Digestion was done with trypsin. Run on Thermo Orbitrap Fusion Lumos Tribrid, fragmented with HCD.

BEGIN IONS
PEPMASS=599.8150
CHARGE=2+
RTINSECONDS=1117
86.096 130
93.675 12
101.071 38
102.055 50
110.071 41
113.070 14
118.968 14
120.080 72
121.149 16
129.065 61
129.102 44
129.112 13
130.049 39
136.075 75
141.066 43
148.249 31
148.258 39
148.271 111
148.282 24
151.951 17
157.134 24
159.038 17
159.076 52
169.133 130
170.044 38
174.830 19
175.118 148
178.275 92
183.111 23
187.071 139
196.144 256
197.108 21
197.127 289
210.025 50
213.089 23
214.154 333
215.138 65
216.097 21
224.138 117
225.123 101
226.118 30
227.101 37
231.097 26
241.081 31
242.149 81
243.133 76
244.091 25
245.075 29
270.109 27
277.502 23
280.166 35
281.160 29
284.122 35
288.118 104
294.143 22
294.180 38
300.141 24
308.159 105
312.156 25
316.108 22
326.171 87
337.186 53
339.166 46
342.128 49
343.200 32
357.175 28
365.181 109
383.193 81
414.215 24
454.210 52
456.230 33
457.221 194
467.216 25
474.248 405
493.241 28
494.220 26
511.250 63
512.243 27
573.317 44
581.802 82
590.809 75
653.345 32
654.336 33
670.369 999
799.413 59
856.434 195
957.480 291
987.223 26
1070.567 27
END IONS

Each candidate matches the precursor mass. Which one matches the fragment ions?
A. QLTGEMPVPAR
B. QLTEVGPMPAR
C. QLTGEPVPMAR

C
Matched ions (b and y): 8 for A, 7 for B and 10 for C.

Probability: 99%
Peak identities: 670.37 (y6); 474.25 (y4); 214.15 (a2); 957.48 (y9); 197.13 (int. PV); 856.43 (y8); 457.22 (y4-NH3); 175.12 (y1); 187.07 (int. GE); 169.13 (int. PV-CO); 86.10 (imm(L/I)); 224.14 (b2-H2O); 288.12 (int. TGE); 225.12 (b2-NH3); 326.17 (b3-NH3); 383.19 (b4-NH3); 242.15 (b2); 590.81 (p-H2O++); 215.14 (int. LT); 511.25 (b5-H2O); 799.41 (y7); 159.08 (int. TG); 102.06 (imm(E)); 573.32 (y5); 141.07 (int. TG-H2O); 101.07 (a1); 294.18 (int. PVP); 227.10 (int. EP); 284.12 (int. GEP); 343.20 (b3); 653.35 (y6-NH3); 270.11 (int. TGE-H2O); 1070.57 (y10); 129.11 (imm(R))